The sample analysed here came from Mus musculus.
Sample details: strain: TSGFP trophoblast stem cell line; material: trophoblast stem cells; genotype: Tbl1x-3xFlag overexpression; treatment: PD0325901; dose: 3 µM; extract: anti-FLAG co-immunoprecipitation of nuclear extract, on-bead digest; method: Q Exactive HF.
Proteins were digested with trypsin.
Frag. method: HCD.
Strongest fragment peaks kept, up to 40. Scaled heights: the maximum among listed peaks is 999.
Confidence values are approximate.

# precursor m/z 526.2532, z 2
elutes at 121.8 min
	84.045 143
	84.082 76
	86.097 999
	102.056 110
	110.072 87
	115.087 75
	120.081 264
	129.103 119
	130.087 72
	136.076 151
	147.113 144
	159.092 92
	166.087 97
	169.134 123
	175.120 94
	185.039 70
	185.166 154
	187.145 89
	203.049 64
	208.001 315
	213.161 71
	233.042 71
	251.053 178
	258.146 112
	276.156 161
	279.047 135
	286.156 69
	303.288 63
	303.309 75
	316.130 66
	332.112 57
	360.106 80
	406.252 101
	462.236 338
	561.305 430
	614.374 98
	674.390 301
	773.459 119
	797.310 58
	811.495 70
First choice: EC[+45.9877]VIVWEK (firm, 99%)
Modifications: methylthio (MMTS) blocking on C2; Elemental formula: C47H74N10O13S2; Bonds covered: 6 of 7; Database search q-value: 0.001; Protein match: E3 SUMO-protein ligase RanBP2 (Ranbp2, Q9ERU9); Observed mass: 1050.492 Da; Residues whose order the peaks leave open: E1-C2
Fragment matches: imm(E-H2O) 84.045 | imm(K-NH3) 84.082 | imm(L/I) 86.097 | a1 102.056 | y1-H2O 129.103 | y1-NH3 130.087 | y1 147.113 | imm(W) 159.092 | int VI-CO 185.166 | int VI 213.161 | a2 251.053 | y2-H2O 258.146 | y2 276.156 | b2 279.047 | int VW 286.156 | int WE 316.130 | b3-H2O 360.106 | y3 462.236 | y4 561.305 | y5 674.390 | y6 773.459